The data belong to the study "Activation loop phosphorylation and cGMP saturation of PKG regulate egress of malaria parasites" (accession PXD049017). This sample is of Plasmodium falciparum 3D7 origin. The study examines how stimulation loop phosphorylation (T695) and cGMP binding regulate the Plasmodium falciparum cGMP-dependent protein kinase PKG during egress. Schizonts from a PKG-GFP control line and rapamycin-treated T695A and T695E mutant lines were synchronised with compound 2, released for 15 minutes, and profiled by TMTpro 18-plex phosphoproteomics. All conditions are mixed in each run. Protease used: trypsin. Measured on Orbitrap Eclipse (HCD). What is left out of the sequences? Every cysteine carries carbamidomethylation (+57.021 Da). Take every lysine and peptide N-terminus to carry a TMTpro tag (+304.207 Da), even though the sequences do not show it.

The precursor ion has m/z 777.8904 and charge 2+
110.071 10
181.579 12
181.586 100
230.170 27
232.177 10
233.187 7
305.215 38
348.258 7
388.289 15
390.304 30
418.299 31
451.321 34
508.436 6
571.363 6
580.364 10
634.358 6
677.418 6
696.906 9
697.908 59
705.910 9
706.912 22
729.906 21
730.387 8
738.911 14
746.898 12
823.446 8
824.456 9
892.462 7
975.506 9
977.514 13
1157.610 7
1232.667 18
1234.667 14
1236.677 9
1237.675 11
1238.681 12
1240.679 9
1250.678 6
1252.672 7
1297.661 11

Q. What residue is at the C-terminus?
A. Lysine (K)

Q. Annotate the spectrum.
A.
  305.215 cleaved tag
  390.304 a1
  418.299 b1
  451.321 y1
  580.364 y2
  634.358 b3-H3PO4
  823.446 y5
  892.462 y6-H3PO4

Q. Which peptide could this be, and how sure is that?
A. IM(ox)S(ph)GGEEK - almost certain, 99%

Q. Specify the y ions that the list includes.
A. y1, y2 and y5.

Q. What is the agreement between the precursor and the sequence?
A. theoretical_mz=777.8902; error=+0.3 ppm.

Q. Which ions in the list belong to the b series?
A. b1.